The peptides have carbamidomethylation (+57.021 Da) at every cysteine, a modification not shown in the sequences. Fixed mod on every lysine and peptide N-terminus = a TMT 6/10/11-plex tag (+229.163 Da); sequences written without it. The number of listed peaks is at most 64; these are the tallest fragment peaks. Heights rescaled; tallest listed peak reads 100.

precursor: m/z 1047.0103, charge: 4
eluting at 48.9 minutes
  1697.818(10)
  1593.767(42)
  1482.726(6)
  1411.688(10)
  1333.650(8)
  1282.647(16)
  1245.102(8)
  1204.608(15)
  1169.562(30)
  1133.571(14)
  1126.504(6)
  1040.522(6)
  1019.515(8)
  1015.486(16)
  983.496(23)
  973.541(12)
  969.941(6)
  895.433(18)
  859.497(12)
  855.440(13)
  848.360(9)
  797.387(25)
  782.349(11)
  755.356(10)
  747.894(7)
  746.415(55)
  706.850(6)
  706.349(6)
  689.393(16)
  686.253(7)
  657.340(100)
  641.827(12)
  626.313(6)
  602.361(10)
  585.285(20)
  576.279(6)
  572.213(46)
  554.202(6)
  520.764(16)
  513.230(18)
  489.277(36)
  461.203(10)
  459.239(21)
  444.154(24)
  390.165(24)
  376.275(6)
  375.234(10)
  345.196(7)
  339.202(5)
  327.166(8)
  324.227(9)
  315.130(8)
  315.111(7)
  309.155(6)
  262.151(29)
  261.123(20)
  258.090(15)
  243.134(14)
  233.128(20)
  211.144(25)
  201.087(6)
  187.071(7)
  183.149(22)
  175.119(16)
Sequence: DNPTPTQGEIEATNPCGEQPLLPYEACNLGSINLSR (confidence 99%)
Formula: C174[13C]4H283N48[15N]O63S2
Monoisotopic mass: 4183.9993 Da
Mass error: +3.0 ppm
Intensity explained: 82%
Cleavages seen: 24 of 35
Precursor neutral mass: 4184.012 Da
Order not fixed by the main ion series: P3-T4, P5-T6, T13-N14, P15-L22, P23-Y24
Annotated peaks:
- 175.12: y1
- 183.15: internal PL-CO
- 187.07: internal GE
- 201.09: internal EA
- 211.14: internal PL
- 233.13: internal PY-CO
- 243.13: internal EI
- 258.09: internal PC
- 261.12: internal PY
- 262.15: y2
- 309.16: internal PTQ-H2O
- 315.11: internal PCG
- 315.13: internal QGE
- 324.23: internal PLL
- 327.17: internal PTQ
- 339.20: internal QPL
- 345.20: b1
- 375.23: y3
- 390.17: internal PYE
- 444.15: internal PCGE
- 459.24: b2
- 461.20: internal PYEA
- 489.28: y4
- 513.23: internal PTQGE
- 572.21: internal PCGEQ
- 602.36: y5
- 626.31: internal PTQGEI
- 657.34: b4
- 689.39: y6
- 746.42: y7
- 797.39: y14++
- 855.44: b6
- 859.50: y8
- 973.54: y9
- 983.50: b7
- 1040.52: b8
- 1133.57: y10
- 1169.56: b9
- 1204.61: y11
- 1282.65: b10
- 1333.65: y12
- 1411.69: b11
- 1482.73: b12
- 1593.77: y14
- 1697.82: b14

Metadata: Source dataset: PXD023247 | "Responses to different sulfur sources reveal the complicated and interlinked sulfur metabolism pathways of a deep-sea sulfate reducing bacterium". Species sampled: Oceanidesulfovibrio marinus. Conditions of this sample: run type: fraction series; strain: CS1; material: cells. Digested with trypsin. How were the spectra acquired? On Q Exactive Plus, using HCD.